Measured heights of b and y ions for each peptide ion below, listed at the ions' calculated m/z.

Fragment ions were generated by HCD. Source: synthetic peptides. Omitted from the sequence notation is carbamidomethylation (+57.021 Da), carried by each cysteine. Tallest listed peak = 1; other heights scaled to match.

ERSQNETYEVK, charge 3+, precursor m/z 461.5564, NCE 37
Mz 147.113 Int 1.000 [y1+]
Mz 246.181 Int 0.819 [y2+]
Mz 286.151 Int 0.141 [b2+]
Mz 375.224 Int 0.303 [y3+]
Mz 501.242 Int 0.476 [b4+]
Mz 538.287 Int 0.499 [y4+]
Mz 615.284 Int 0.354 [b5+]
Mz 639.335 Int 0.291 [y5+]

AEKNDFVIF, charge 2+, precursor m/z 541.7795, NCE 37
Mz 166.086 Int 1.000 [y1+]
Mz 201.087 Int 0.078 [b2+]
Mz 279.170 Int 0.483 [y2+]
Mz 279.630 Int 0.036 [b5++]
Mz 329.182 Int 0.065 [b3+]
Mz 353.164 Int 0.028 [b6++]
Mz 443.225 Int 0.124 [b4+]
Mz 558.252 Int 0.336 [b5+]
Mz 705.320 Int 0.541 [b6+]
Mz 804.389 Int 0.479 [b7+]
Mz 882.472 Int 0.020 [y7+]
Mz 917.473 Int 0.030 [b8+]

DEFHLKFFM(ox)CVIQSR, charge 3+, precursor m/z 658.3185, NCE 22
Mz 245.077 Int 0.353 [b2+]
Mz 262.151 Int 0.090 [y2+]
Mz 390.210 Int 0.115 [y3+]
Mz 392.145 Int 0.127 [b3+]
Mz 455.218 Int 0.110 [y7++]
Mz 503.294 Int 0.652 [y4+]
Mz 529.204 Int 0.290 [b4+]
Mz 602.286 Int 0.105 [y9++]
Mz 602.362 Int 0.138 [y5+]
Mz 606.281 Int 0.351 [b9++]
Mz 642.288 Int 0.385 [b5+]
Mz 666.334 Int 0.734 [y10++]
Mz 686.297 Int 0.305 [b10++]
Mz 722.876 Int 1.000 [y11++]
Mz 735.831 Int 0.602 [b11++]
Mz 762.393 Int 0.521 [y6+]
Mz 791.405 Int 0.900 [y12++]
Mz 792.373 Int 0.339 [b12++]
Mz 864.939 Int 0.393 [y13++]

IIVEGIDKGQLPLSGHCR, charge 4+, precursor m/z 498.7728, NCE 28
Mz 175.119 Int 0.023 [y1+]
Mz 227.175 Int 0.495 [b2+]
Mz 265.119 Int 0.031 [y4++]
Mz 308.635 Int 0.067 [y5++]
Mz 326.244 Int 0.034 [b3+]
Mz 335.150 Int 0.040 [y2+]
Mz 413.703 Int 0.498 [y7++]
Mz 470.245 Int 0.082 [y8++]
Mz 472.209 Int 0.044 [y3+]
Mz 494.261 Int 0.049 [y13+++]
Mz 513.268 Int 0.293 [y14+++]
Mz 527.301 Int 0.022 [b10++]
Mz 529.230 Int 0.122 [y4+]
Mz 556.283 Int 0.229 [y15+++]
Mz 562.785 Int 0.048 [y10++]
Mz 589.305 Int 1.000 [y16+++]
Mz 616.262 Int 0.333 [y5+]
Mz 626.833 Int 0.097 [y11++]
Mz 627.000 Int 0.180 [y17+++]
Mz 684.346 Int 0.147 [y12++]
Mz 729.346 Int 0.106 [y6+]
Mz 769.399 Int 0.530 [y14++]
Mz 826.399 Int 0.374 [y7+]
Mz 833.920 Int 0.303 [y15++]
Mz 883.454 Int 0.056 [y16++]
Mz 1053.594 Int 0.035 [b10+]
Mz 1124.563 Int 0.034 [y10+]

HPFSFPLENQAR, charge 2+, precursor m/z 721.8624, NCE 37
Mz 175.119 Int 0.444 [y1+]
Mz 235.119 Int 1.000 [b2+]
Mz 246.156 Int 0.110 [y2+]
Mz 374.215 Int 0.130 [y3+]
Mz 414.222 Int 0.065 [y7++]
Mz 488.258 Int 0.242 [y4+]
Mz 617.300 Int 0.094 [y5+]
Mz 827.437 Int 0.778 [y7+]
Mz 974.505 Int 0.199 [y8+]
Mz 1061.537 Int 0.789 [y9+]
Mz 1208.606 Int 0.486 [y10+]
Mz 1305.659 Int 0.341 [y11+]

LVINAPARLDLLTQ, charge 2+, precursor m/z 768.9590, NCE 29
Mz 147.076 Int 0.523 [y1+]
Mz 213.160 Int 0.587 [b2+]
Mz 248.124 Int 1.000 [y2+]
Mz 326.244 Int 0.099 [b3+]
Mz 361.208 Int 0.078 [y3+]
Mz 440.287 Int 0.080 [b4+]
Mz 474.292 Int 0.027 [y4+]
Mz 511.324 Int 0.186 [b5+]
Mz 513.801 Int 0.011 [y9++]
Mz 532.317 Int 0.095 [b10++]
Mz 588.859 Int 0.076 [b11++]
Mz 645.401 Int 0.027 [b12++]
Mz 662.883 Int 0.023 [y12++]
Mz 695.924 Int 0.045 [b13++]
Mz 835.515 Int 0.029 [b8+]
Mz 858.504 Int 0.021 [y7+]
Mz 929.541 Int 0.022 [y8+]
Mz 948.599 Int 0.037 [b9+]
Mz 1026.594 Int 1.000 [y9+]
Mz 1063.626 Int 0.237 [b10+]
Mz 1097.631 Int 0.255 [y10+]
Mz 1176.710 Int 0.324 [b11+]
Mz 1211.674 Int 0.471 [y11+]
Mz 1289.794 Int 0.687 [b12+]
Mz 1324.758 Int 0.289 [y12+]
Mz 1390.842 Int 0.207 [b13+]

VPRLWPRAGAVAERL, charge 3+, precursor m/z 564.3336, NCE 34
Mz 132.102 Int 1.000 [y1+]
Mz 197.128 Int 0.323 [b2+]
Mz 288.203 Int 0.383 [y2+]
Mz 453.277 Int 0.637 [b7++]
Mz 488.283 Int 0.631 [y4+]
Mz 587.351 Int 0.185 [y5+]
Mz 602.359 Int 0.393 [b11++]
Mz 613.344 Int 0.650 [y11++]
Mz 637.878 Int 0.637 [b12++]
Mz 652.393 Int 0.334 [b5+]
Mz 658.388 Int 0.540 [y6+]
Mz 669.886 Int 0.645 [y12++]
Mz 702.399 Int 0.893 [b13++]
Mz 715.410 Int 0.727 [y7+]

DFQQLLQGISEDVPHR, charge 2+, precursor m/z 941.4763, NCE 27
Mz 175.119 Int 0.161 [y1+]
Mz 391.161 Int 0.191 [b3+]
Mz 409.231 Int 1.000 [y3+]
Mz 508.299 Int 0.236 [y4+]
Mz 519.220 Int 0.317 [b4+]
Mz 623.326 Int 0.076 [y5+]
Mz 632.304 Int 0.479 [b5+]
Mz 745.388 Int 0.289 [b6+]
Mz 746.399 Int 0.132 [y13++]
Mz 752.369 Int 0.109 [y6+]
Mz 810.429 Int 0.141 [y14++]
Mz 839.401 Int 0.466 [y7+]
Mz 873.446 Int 0.084 [b7+]
Mz 930.468 Int 0.179 [b8+]
Mz 952.485 Int 0.092 [y8+]
Mz 1009.506 Int 0.872 [y9+]
Mz 1043.552 Int 0.145 [b9+]
Mz 1137.565 Int 0.664 [y10+]
Mz 1250.649 Int 0.493 [y11+]
Mz 1363.733 Int 0.198 [y12+]
Mz 1491.791 Int 0.118 [y13+]

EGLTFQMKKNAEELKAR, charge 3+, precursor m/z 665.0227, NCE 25
Mz 175.119 Int 0.294 [y1+]
Mz 187.071 Int 0.174 [b2+]
Mz 300.155 Int 0.109 [b3+]
Mz 374.251 Int 0.105 [y3+]
Mz 401.203 Int 0.117 [b4+]
Mz 487.335 Int 0.167 [y4+]
Mz 529.801 Int 0.291 [y9++]
Mz 593.849 Int 0.188 [y10++]
Mz 616.378 Int 0.247 [y5+]
Mz 624.824 Int 0.108 [b11++]
Mz 723.398 Int 0.363 [y12++]
Mz 745.420 Int 0.182 [y6+]
Mz 796.932 Int 0.677 [y13++]
Mz 816.457 Int 0.242 [y7+]
Mz 847.456 Int 1.000 [y14++]
Mz 903.998 Int 0.121 [y15++]
Mz 930.500 Int 0.121 [y8+]

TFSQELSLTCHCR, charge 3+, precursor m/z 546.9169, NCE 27
Mz 175.119 Int 0.014 [y1+]
Mz 249.123 Int 0.174 [b2+]
Mz 335.150 Int 0.028 [y2+]
Mz 336.155 Int 0.023 [b3+]
Mz 367.147 Int 0.019 [y5++]
Mz 423.689 Int 0.013 [y6++]
Mz 464.214 Int 0.011 [b4+]
Mz 467.205 Int 0.037 [y7++]
Mz 472.209 Int 0.033 [y3+]
Mz 523.747 Int 0.059 [y8++]
Mz 588.268 Int 0.121 [y9++]
Mz 632.239 Int 0.047 [y4+]
Mz 652.298 Int 0.068 [y10++]
Mz 652.801 Int 0.049 [b11++]
Mz 695.814 Int 1.000 [y11++]
Mz 706.341 Int 0.010 [b6+]
Mz 733.287 Int 0.067 [y5+]
Mz 769.348 Int 0.060 [y12++]
Mz 846.371 Int 0.034 [y6+]
Mz 933.403 Int 0.069 [y7+]
Mz 1046.487 Int 0.022 [y8+]
Mz 1175.530 Int 0.039 [y9+]

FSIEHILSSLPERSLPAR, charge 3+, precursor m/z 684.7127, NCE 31
Mz 175.119 Int 0.123 [y1+]
Mz 235.108 Int 0.154 [b2+]
Mz 343.209 Int 0.025 [y3+]
Mz 348.192 Int 0.040 [b3+]
Mz 350.217 Int 0.038 [y6++]
Mz 463.264 Int 0.080 [y8++]
Mz 477.234 Int 0.062 [b4+]
Mz 519.806 Int 0.047 [y9++]
Mz 543.325 Int 0.015 [y5+]
Mz 563.322 Int 0.159 [y10++]
Mz 606.838 Int 0.331 [y11++]
Mz 614.293 Int 0.185 [b5+]
Mz 663.380 Int 1.000 [y12++]
Mz 719.922 Int 0.744 [y13++]
Mz 727.377 Int 0.158 [b6+]
Mz 788.452 Int 0.670 [y14++]
Mz 840.461 Int 0.036 [b7+]
Mz 852.973 Int 0.447 [y15++]
Mz 855.465 Int 0.024 [b15++]
Mz 909.515 Int 0.172 [y16++]
Mz 927.493 Int 0.034 [b8+]
Mz 939.510 Int 0.036 [b17++]
Mz 953.031 Int 0.049 [y17++]

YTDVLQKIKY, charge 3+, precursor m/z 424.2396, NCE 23
Mz 182.081 Int 0.088 [y1+]
Mz 265.118 Int 0.155 [b2+]
Mz 276.181 Int 0.014 [y4++]
Mz 310.176 Int 0.075 [y2+]
Mz 340.211 Int 0.014 [y5++]
Mz 380.145 Int 0.024 [b3+]
Mz 396.753 Int 0.080 [y6++]
Mz 423.260 Int 0.032 [y3+]
Mz 446.287 Int 0.126 [y7++]
Mz 479.214 Int 0.027 [b4+]
Mz 503.800 Int 0.661 [y8++]
Mz 545.319 Int 0.054 [b9++]
Mz 551.355 Int 0.045 [y4+]
Mz 554.324 Int 1.000 [y9++]
Mz 592.298 Int 0.008 [b5+]
Mz 679.414 Int 0.042 [y5+]
Mz 720.356 Int 0.002 [b6+]
Mz 792.498 Int 0.045 [y6+]
Mz 848.451 Int 0.001 [b7+]
Mz 891.566 Int 0.012 [y7+]
Mz 961.535 Int 0.005 [b8+]
Mz 1006.593 Int 0.002 [y8+]

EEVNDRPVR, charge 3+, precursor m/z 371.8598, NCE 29
Mz 175.119 Int 0.110 [y1+]
Mz 186.124 Int 0.021 [y3++]
Mz 259.092 Int 0.014 [b2+]
Mz 264.174 Int 0.256 [y4++]
Mz 274.187 Int 0.010 [y2+]
Mz 321.688 Int 0.199 [y5++]
Mz 371.240 Int 0.168 [y3+]
Mz 378.709 Int 1.000 [y6++]
Mz 428.243 Int 0.773 [y7++]
Mz 492.765 Int 0.101 [y8++]

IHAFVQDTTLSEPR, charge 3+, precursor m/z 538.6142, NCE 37
Mz 175.119 Int 0.107 [y1+]
Mz 235.132 Int 0.014 [b4++]
Mz 244.627 Int 0.002 [y4++]
Mz 251.150 Int 0.435 [b2+]
Mz 272.172 Int 1.000 [y2+]
Mz 284.666 Int 0.012 [b5++]
Mz 301.169 Int 0.013 [y5++]
Mz 322.187 Int 0.396 [b3+]
Mz 348.695 Int 0.025 [b6++]
Mz 351.693 Int 0.001 [y6++]
Mz 401.214 Int 0.080 [y3+]
Mz 402.217 Int 0.012 [y7++]
Mz 406.208 Int 0.018 [b7++]
Mz 456.732 Int 0.012 [b8++]
Mz 469.256 Int 0.295 [b4+]
Mz 488.246 Int 0.793 [y4+]
Mz 507.256 Int 0.001 [b9++]
Mz 523.759 Int 0.003 [y9++]
Mz 568.324 Int 0.271 [b5+]
Mz 601.330 Int 0.432 [y5+]
Mz 696.383 Int 0.067 [b6+]
Mz 702.378 Int 0.291 [y6+]
Mz 803.426 Int 0.072 [y7+]
Mz 811.410 Int 0.072 [b7+]
Mz 912.457 Int 0.010 [b8+]
Mz 918.453 Int 0.069 [y8+]
Mz 1013.505 Int 0.008 [b9+]
Mz 1046.511 Int 0.003 [y9+]
Mz 1145.580 Int 0.001 [y10+]